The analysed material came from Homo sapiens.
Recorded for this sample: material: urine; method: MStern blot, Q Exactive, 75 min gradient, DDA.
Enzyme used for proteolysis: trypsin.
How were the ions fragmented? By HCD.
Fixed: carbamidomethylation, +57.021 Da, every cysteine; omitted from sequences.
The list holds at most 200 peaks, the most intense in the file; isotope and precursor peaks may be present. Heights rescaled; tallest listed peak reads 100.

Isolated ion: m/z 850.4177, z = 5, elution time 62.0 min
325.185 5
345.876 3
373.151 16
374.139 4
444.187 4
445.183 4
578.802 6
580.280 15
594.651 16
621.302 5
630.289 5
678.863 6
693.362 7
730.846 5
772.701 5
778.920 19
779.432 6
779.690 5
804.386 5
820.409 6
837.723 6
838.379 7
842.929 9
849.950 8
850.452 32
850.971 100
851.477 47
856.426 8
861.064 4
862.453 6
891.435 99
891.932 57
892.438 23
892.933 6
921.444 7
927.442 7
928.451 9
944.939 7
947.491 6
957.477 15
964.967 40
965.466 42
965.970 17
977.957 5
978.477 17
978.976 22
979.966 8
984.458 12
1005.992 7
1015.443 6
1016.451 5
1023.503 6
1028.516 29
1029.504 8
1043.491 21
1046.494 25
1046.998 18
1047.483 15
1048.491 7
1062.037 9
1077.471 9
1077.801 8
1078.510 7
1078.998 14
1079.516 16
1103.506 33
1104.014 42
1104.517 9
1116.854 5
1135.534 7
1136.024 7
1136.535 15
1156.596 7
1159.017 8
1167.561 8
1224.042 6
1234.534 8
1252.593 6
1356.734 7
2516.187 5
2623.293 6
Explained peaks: 580.280 (y4), 693.362 (y5), 856.426 (y6), 957.477 (y7), 1028.516 (y8), 1156.596 (y9), 578.802 (y9^2+), 1356.734 (y11), 678.863 (y11^2+), 778.920 (y13^2+), 594.651 (y15^3+), 820.409 (y20^3+), 1116.854 (y28^3+), 1015.443 (b8), 944.939 (b16^2+), 630.289 (b16^3+), 1016.451 (b8 iso1)
Top hit: APYYNYKDPAGHFHQVWYDNPQSISLKATYIQNYR
Probability: 90%
Modified residues: none | Chemical formula: C198H275N51O55 | Precursor mass error: +5.4 ppm | Backbone bonds with an ion: 13 of 34 | Order taken from the database: A1-K7, P9-Q15, W17-N20, P21-Q22, S23-I24, S25-L26, Q32-R35